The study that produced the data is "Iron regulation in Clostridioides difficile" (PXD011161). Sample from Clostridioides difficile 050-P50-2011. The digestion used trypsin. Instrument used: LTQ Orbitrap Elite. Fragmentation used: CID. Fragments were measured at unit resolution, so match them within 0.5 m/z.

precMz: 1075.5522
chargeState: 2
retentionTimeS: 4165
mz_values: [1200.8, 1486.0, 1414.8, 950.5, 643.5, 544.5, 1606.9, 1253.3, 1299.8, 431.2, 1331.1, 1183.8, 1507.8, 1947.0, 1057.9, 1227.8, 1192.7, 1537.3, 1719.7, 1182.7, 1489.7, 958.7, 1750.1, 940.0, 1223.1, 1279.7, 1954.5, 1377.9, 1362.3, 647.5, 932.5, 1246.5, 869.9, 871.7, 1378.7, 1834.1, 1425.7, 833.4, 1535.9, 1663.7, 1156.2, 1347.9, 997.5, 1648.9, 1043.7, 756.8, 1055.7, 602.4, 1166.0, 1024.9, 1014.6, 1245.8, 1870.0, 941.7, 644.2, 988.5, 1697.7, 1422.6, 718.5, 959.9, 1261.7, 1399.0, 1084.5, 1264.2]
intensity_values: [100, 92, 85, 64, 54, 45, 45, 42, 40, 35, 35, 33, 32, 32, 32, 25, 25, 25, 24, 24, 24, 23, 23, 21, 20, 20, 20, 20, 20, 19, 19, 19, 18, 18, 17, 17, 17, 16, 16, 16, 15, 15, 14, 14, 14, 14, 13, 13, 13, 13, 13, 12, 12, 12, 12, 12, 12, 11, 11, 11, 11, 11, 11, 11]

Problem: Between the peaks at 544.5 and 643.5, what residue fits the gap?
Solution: Between the peaks lies a gap of 99.0, matching valine (V), for which the residue mass is 99.1.

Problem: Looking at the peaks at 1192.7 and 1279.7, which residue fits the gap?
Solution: It works out to 87.0, which fits serine (S) (residue mass 87.0).

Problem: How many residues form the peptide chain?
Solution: Residues: 20.

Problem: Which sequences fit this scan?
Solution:
#1 SALETYADVQNSDIVINLGK [0.99]

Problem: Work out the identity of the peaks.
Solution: {"y4+": 431.2, "y5+": 544.5, "y6+": 643.5, "b6-H2O+": 647.5, "b7-H2O+": 718.5, "y8+": 871.7, "b9-H2O+": 932.5, "y17++": 940.0, "y9-NH3+": 941.7, "b9+": 950.5, "y9+": 958.7, "y9+ M+1": 959.9, "y10-NH3+": 1055.7, "y11-H2O+": 1182.7, "b11+": 1192.7, "y11+": 1200.8, "b12-H2O+": 1261.7, "b12+": 1279.7, "y12+": 1299.8, "y13+": 1414.8, "y14+": 1486.0, "b14+": 1507.8, "b15+": 1606.9, "y15+": 1648.9, "y16+": 1750.1, "b17+": 1834.1, "b18+": 1947.0}